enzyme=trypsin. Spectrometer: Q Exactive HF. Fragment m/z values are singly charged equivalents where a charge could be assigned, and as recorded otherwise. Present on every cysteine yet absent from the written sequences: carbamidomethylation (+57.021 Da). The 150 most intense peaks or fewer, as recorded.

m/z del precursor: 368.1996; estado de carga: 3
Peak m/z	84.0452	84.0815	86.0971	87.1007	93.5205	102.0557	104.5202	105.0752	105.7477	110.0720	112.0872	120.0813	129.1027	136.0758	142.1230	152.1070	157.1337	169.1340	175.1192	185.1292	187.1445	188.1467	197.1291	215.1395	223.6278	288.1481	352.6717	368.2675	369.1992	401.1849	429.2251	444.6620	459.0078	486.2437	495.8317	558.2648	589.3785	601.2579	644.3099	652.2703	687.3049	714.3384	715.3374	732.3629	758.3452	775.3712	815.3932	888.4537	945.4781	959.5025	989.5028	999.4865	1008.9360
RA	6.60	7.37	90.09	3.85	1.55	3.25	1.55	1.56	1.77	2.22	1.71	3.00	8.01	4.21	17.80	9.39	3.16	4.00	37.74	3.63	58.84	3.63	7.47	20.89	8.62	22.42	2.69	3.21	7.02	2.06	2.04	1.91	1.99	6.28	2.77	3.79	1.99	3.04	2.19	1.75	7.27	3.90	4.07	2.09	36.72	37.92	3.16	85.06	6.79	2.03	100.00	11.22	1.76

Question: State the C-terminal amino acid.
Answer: R = arginine.

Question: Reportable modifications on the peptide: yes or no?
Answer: No reportable modification.

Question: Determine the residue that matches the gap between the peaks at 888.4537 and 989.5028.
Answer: Taking the difference yields 101.0491, in agreement with threonine (T), residue mass 101.0477.

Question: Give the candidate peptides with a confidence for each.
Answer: LTIAEERDR
Confidence: 99%

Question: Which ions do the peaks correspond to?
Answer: y8 989.5028; L/I immonium 86.0971; y7 888.4537; a2 187.1445; y6 775.3712; y1 175.1192; y6-NH3 758.3452; y4++ 288.1481; b2 215.1395; y3++ 223.6278; b2-H2O 197.1291; y5-NH3 687.3049; E-H2O immonium 84.0452; L/I immonium 13C 87.1007; y4-NH3 558.2648; internal-IA 185.1292; a2 13C 188.1467; E immonium 102.0557; internal-IA-CO 157.1337; y5++ 352.6717; y3-NH3 429.2251; R-NH3 immonium 112.0872

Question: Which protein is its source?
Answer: Myb-like domain-containing protein (VDGE_02544, A0A444RUF7), residues 771 to 779 (shared; other genes: 1).

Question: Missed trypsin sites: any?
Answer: 1 skipped, after R7.